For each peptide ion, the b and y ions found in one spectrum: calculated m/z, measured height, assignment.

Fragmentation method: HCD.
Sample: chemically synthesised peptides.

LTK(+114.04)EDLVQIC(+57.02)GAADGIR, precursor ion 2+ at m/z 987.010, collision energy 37
175.119 32 y1
345.224 100 y3
531.289 8 y5
602.326 5 y6
659.347 20 y7
701.346 6 b5
819.378 50 y8
932.462 29 y9
1060.520 63 y10
1159.589 48 y11
1272.673 24 y12
1387.700 22 y13
1516.742 21 y14

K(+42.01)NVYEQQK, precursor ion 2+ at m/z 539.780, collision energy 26
147.113 18 y1
275.171 17 y2
285.156 77 b2
384.224 56 b3
403.230 18 y3
532.273 37 y4
547.287 10 b4
676.330 10 b5
695.336 100 y5
794.404 87 y6
804.389 9 b6
908.447 42 y7
932.447 4 b7

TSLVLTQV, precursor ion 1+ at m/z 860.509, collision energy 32
189.087 13 b2
246.145 30 y2
302.171 100 b3
347.193 30 y3
401.239 91 b4
460.277 10 y4
514.324 22 b5
615.371 9 b6
743.430 4 b7

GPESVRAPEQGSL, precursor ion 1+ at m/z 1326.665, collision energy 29
626.326 70 b6
630.309 45 y6
697.363 47 b7
701.346 25 y7
857.448 13 y8
923.458 95 b9
956.516 12 y9
1043.548 100 y10
1051.517 8 b10
1108.538 8 b11
1172.591 27 y11
1195.570 20 b12
1269.643 13 y12

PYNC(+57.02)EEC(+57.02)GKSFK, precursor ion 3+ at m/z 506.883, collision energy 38
147.113 79 y1
261.123 64 b2
283.668 3 y5++
294.181 47 y2
363.684 17 y6++
375.166 74 b3
381.213 100 y3
428.205 2 y7++
492.726 2 y8++
509.308 17 y4
535.197 43 b4
566.330 83 y5
572.742 33 y9++
613.234 7 b10++
629.763 21 y10++
664.240 22 b5
711.295 9 y11++
726.360 74 y6
793.282 9 b6
855.403 45 y7
984.445 36 y8
1144.476 22 y9
1258.519 3 y10

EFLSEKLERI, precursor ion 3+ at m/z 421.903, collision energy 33
132.102 25 y1
288.203 16 y2
329.716 35 y5++
394.237 12 y6++
417.246 55 y3
437.753 100 y7++
494.295 26 y8++
530.330 96 y4
658.425 62 y5
787.467 20 y6
874.499 29 y7

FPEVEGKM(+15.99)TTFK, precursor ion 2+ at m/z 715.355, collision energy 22
147.113 14 y1
245.128 14 b2
294.181 7 y2
374.171 19 b3
473.239 19 b4
528.773 14 y9++
593.295 17 y10++
602.282 21 b5
641.821 100 y11++
828.428 31 y7
957.471 33 y8
1056.539 21 y9
1185.582 17 y10
1283.598 12 b11

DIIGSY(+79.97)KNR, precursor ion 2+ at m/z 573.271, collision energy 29
175.119 5 y1
229.118 38 b2
289.162 3 y2
342.202 5 b3
374.163 6 y5++
399.224 1 b4
402.674 40 y6++
417.257 3 y3
459.216 96 y7++
515.758 10 y8++
660.286 6 y4
747.319 15 y5
804.340 100 y6
917.424 42 y7

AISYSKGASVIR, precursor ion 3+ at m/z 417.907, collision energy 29
175.119 8 y1
185.128 18 b2
272.160 1 b3
288.203 3 y2
365.732 14 y7++
387.271 2 y3
409.248 31 y8++
474.303 7 y4
490.780 14 y9++
534.296 100 y10++
545.341 6 y5
590.838 3 y11++
602.362 50 y6
730.457 8 y7
817.489 19 y8

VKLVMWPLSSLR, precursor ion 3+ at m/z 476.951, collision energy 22
175.119 1 y1
228.171 4 b2
231.637 2 y4++
288.203 2 y2
336.706 100 y6++
341.255 2 b3
375.235 8 y3
379.225 19 b6++
427.751 26 b7++
429.745 9 y7++
440.323 3 b4
462.267 65 y4
484.294 2 b8++
571.364 20 b5
575.351 31 y5
601.342 2 y10++
665.389 2 y11++
672.404 72 y6
757.443 41 b6
854.496 1 b7
858.483 2 y7